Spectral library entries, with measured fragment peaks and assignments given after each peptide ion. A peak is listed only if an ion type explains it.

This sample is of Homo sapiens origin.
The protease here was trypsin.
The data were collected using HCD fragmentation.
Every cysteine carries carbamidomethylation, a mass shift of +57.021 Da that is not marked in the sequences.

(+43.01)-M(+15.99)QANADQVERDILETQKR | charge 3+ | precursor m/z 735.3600
175.119 80 y1
191.048 67 b1
302.080 78 b2-NH3
319.107 20 b2
373.117 10 b3-NH3
532.319 20 y4
579.833 8 y9++
661.364 9 y5
749.402 20 y12-NH3++
757.920 58 y12++
774.449 29 y6
815.429 48 y13++
850.948 41 y14++
899.458 35 y15-NH3++
907.971 100 y15++
943.491 50 y16++
999.011 35 y17-NH3++
1007.521 40 y17++
Confidence: 99%